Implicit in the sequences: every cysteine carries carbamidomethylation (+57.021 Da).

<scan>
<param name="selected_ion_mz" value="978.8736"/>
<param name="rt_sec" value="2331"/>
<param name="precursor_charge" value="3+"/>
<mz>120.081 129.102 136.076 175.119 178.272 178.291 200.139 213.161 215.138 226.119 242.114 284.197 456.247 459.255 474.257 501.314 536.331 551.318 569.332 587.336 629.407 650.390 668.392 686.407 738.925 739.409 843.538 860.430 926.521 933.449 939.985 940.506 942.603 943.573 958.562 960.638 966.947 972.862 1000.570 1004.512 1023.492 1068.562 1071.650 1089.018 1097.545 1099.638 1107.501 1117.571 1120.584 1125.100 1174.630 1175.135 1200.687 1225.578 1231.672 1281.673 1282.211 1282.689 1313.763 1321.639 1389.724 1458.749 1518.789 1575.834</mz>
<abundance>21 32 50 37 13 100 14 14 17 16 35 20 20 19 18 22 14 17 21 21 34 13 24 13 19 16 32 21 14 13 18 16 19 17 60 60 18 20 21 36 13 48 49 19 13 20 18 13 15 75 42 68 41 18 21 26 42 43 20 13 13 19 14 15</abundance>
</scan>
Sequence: GTTITLVLKEEASDYLELDTIKNLVR (confidence 99%)
Mods: none
Chemical formula: C130H220N32O44
Monoisotopic mass: 2933.5961 Da
Error: +1.0 ppm
Cleavages seen: 15 of 25
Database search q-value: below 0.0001
Taxon: Mus musculus
Measured neutral mass: 2933.599 Da
Stretches of unproven order: G1-T5, E11-D14, T20-I21, N23-V25
Annotation: 136.076 (Imm-Y), 175.119 (y1), 213.161 (int(LV)), 215.138 (int(TI)), 242.114 (b3-H2O), 456.247 (b5-H2O), 474.257 (b5), 501.314 (y4), 536.331 (y9^2), 569.332 (b6-H2O), 587.336 (b6), 629.407 (y5), 668.392 (b7-H2O), 686.407 (b7), 738.925 (y12^2), 843.538 (y7), 939.985 (y16^2), 958.562 (y8), 972.862 (parent-H2O^3), 1004.512 (y17^2), 1068.562 (y18^2), 1071.650 (y9), 1125.100 (y19^2), 1174.630 (y20^2), 1175.135 (y20^2 iso1), 1200.687 (y10), 1313.763 (y11), 1458.749 (b14)

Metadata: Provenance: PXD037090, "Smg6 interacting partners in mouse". The sample is from Mus musculus. Experimental condition: material: chromatoid body from testis; genotype: control (Smg6 floxed, Ngn3-Cre negative); extract: DDX4 immunoprecipitation (chromatoid body isolation). Peptides were generated by digestion with trypsin. Peptides were fragmented with HCD and the spectra were recorded on LTQ Orbitrap Elite.